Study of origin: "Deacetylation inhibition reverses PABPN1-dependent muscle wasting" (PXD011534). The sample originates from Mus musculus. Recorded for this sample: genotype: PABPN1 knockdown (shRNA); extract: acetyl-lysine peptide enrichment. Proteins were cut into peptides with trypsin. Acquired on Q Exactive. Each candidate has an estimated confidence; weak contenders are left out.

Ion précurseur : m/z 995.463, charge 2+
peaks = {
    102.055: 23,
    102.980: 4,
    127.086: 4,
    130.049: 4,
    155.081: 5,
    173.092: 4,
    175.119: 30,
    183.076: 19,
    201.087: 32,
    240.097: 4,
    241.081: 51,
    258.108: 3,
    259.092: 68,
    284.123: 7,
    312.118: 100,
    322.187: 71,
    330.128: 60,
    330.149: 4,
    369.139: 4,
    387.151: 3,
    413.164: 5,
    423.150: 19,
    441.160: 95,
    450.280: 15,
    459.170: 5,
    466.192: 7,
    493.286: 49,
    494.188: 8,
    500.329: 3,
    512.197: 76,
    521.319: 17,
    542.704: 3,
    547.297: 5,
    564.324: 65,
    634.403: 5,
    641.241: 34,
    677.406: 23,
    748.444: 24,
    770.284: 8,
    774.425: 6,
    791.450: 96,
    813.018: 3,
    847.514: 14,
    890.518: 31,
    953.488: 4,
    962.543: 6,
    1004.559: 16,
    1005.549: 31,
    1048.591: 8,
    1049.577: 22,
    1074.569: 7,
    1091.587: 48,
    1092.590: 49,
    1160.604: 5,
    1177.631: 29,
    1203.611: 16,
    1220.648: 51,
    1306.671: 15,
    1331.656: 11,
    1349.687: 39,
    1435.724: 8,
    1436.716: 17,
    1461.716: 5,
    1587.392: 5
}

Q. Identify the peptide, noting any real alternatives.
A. (pyro)-QAEEAEEQANTNLSK(ac)FR 99%

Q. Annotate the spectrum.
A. 312.12 (b3); 441.16 (b4); 512.20 (b5); 322.19 (y2); 259.09 (internal-EE); 330.13 (internal-AEE); 1220.65 (y10); 241.08 (internal-EE-H2O); 1092.59 (y9); 1349.69 (y11); 641.24 (b6); 201.09 (internal-AE); 175.12 (y1); 102.06 (imm. E); 183.08 (b2); 423.15 (b4-H2O); 1203.61 (y10-NH3); 1331.66 (y11-H2O); 494.19 (b5-H2O); 770.28 (b7); 1074.57 (y9-H2O); 284.12 (a3); 155.08 (a2); 459.17 (internal-EEAE); 413.16 (a4); 173.09 (internal-AE-CO); 369.14 (internal-EEQ-H2O); 240.10 (internal-EQ-H2O); 258.11 (internal-EQ); 387.15 (internal-EEQ)

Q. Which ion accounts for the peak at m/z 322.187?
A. The annotation at m/z 322.187 is y2, which stands for the last 2 residues (FR), charge 1+.

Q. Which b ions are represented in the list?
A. b2, b3, b4, b5, b6 and b7.

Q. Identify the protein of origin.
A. Myosin-6 (Myh6, Q02566), residues 1883 to 1899; number of other genes with the same peptide: 1.

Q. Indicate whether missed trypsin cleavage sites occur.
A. Zero.